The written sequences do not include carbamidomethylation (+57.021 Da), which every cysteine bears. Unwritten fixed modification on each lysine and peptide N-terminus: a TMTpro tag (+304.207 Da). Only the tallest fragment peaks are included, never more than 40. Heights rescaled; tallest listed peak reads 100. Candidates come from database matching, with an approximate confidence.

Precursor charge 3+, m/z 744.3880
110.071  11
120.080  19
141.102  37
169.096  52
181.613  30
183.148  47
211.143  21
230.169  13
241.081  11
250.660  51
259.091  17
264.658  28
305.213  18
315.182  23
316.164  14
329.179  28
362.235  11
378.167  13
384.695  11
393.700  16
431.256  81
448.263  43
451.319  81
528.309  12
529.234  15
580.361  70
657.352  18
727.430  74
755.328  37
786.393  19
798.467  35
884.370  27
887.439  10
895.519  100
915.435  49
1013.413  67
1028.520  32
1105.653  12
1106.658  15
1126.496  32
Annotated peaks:
120.08	F immonium
141.10	internal-PA-CO
169.10	internal-PA
183.15	internal-LP-CO
211.14	internal-LP
241.08	internal-EE-H2O
259.09	internal-EE
305.21	whole tag
316.16	internal-PAF
362.24	b1+
431.26	b2-H3PO4+
448.26	y5++
451.32	y1+
528.31	b3-H3PO4+
529.23	b2+
580.36	y2+
657.35	b4-H3PO4+
727.43	y3+
755.33	b4+
786.39	b5-H3PO4+
798.47	y4+
884.37	b5+
895.52	y5+
915.44	b6-H3PO4+
1013.41	b6+
1028.52	b7-H3PO4+
1105.65	y7+
1106.66	y7+ M+1
1126.50	b7+
Candidate peptides:
#1 GS[+79.9663]PEEELPLPAFEK (99%)
Elemental formula: C86[13C]14H158N17[15N]4O33P
Theoretical neutral mass: 2230.1420 Da
Mass error: +0.1 ppm
Backbone bonds with an ion: 11 of 13
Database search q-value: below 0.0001
Protein: Tight junction-associated protein 1 (TJAP1, Q5JTD0)
Organism: Homo sapiens
Residues whose order the peaks leave open: P3-E4, P8-L9

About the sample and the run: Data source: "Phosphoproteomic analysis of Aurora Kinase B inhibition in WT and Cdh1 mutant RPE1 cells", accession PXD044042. The sample material stems from Homo sapiens. Recorded for this sample: strain: RPE1; material: cells; tmt mix: wild type and Cdh1 mutant, barasertib and untreated. The sample was digested using trypsin. Run on Orbitrap Eclipse, fragmented with HCD.